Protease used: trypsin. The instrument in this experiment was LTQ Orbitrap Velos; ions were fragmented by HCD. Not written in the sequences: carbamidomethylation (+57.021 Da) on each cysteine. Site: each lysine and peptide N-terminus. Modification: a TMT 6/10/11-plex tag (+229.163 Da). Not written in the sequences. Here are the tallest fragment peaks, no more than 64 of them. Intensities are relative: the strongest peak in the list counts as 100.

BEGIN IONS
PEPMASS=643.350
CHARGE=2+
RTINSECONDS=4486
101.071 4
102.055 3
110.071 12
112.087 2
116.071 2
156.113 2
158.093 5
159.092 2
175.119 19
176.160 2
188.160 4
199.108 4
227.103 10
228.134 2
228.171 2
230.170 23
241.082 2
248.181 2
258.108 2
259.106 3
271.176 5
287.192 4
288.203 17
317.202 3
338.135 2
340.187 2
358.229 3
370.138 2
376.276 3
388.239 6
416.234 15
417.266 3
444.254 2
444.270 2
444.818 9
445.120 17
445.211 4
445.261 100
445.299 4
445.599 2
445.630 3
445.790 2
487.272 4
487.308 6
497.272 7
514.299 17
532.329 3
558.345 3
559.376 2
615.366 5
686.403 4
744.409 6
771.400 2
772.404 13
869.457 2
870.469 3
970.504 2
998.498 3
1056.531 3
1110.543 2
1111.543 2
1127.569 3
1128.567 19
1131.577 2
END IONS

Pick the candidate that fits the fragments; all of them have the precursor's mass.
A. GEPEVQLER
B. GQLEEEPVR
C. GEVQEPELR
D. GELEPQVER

C, i.e. GEVQEPELR. How many b and y ions does each candidate match? 5 for A, 2 for B, 10 for C and 4 for D.

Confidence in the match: high
Explained peaks: 101.071 immonium Q | 102.055 immonium E | 112.087 immonium R-NH3 | 158.093 y1-NH3 | 175.119 y1 | 230.170 whole tag | 271.176 y2-NH3 | 287.192 b1 | 288.203 y2 | 340.187 PEL internal | 388.239 a2 | 416.234 b2 | 487.308 a3 | 497.272 y4-NH3 | 514.299 y4 | 744.409 a5 | 771.400 y6 | 772.404 b5 | 869.457 b6 | 870.469 y7 | 970.504 a7 | 998.498 b7